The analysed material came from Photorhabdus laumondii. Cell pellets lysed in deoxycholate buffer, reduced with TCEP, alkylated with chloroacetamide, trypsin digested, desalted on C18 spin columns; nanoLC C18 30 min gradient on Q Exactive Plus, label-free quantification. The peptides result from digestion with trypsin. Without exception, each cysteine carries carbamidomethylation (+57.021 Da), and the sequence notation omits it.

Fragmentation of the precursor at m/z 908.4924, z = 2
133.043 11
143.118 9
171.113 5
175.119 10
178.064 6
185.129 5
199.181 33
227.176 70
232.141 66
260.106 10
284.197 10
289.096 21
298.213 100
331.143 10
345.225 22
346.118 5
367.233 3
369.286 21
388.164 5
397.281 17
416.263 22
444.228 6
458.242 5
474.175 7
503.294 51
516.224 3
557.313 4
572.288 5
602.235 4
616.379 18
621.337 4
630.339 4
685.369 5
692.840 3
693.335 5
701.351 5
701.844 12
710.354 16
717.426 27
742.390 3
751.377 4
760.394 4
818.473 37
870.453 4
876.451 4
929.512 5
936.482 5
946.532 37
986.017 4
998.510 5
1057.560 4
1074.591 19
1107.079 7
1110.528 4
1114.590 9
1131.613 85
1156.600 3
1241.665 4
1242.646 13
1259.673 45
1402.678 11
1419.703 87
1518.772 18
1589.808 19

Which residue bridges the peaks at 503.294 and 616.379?
The residue matching the gap of 113.085 is leucine or isoleucine (L/I), residue mass 113.084.

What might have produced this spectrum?
ILAVCQGQQTTLSAIGR 0.99

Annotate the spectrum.
298.213 b3
1419.703 y13
1131.613 y11
227.176 b2
232.141 y2
503.294 y5
1259.673 y12
946.532 y9
818.473 y8
199.181 a2
717.426 y7
345.225 y3
416.263 y4
369.286 a4
289.096 internal-CQ
1589.808 y15
1074.591 y10
616.379 y6
1518.772 y14
397.281 b4
710.354 y13++
1242.646 y12-NH3
701.844 y13-NH3++
1402.678 y13-NH3
133.043 imm(C(cam))
175.119 y1
260.106 internal-VC
331.143 internal-AVC
284.197 internal-LAV
1114.590 y11-NH3
143.118 internal-AV-CO
474.175 internal-CQGQ
444.228 internal-LAVC
346.118 internal-CQG
701.351 y13-H2O++
171.113 internal-AV
388.164 internal-VCQ
185.129 internal-LA
685.369 b6
929.512 y9-NH3
998.510 b9
1057.560 y10-NH3
557.313 b5
1241.665 y12-H2O
870.453 b8
751.377 y14-NH3++
621.337 y12-H2O++
630.339 y12++
742.390 b7

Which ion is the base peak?
The signal at m/z 298.213 is annotated b3: the first 3 residues (ILA), charge 1+.

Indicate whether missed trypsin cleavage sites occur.
The peptide contains none.